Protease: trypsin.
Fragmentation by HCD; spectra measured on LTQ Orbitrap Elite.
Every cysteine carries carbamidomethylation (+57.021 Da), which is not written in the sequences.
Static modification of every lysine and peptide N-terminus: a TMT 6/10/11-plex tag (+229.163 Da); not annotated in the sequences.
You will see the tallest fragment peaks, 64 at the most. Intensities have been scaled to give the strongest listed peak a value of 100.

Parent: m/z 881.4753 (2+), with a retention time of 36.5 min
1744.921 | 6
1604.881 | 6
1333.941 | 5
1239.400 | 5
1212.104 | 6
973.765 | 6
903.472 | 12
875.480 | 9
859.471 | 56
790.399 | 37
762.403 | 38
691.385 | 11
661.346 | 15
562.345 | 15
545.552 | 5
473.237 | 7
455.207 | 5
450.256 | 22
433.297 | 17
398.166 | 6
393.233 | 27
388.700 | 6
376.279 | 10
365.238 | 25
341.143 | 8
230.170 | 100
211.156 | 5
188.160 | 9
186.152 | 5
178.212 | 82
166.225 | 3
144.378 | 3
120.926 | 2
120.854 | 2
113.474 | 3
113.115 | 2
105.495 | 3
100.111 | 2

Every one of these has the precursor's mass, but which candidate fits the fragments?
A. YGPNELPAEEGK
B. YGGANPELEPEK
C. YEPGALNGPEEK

A, peptide YGPNELPAEEGK. b and y ions matched to peaks: 10 for A, 3 for B and 2 for C.

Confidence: secure, 99%
Fragment matches: 230.170 (tag ion), 341.143 (internal PNE), 365.238 (a1), 376.279 (y1), 393.233 (b1), 398.166 (internal GPNE), 433.297 (y2), 450.256 (b2), 562.345 (y3), 661.346 (b4), 691.385 (y4), 762.403 (a5), 790.399 (b5), 859.471 (y6), 875.480 (a6), 903.472 (b6)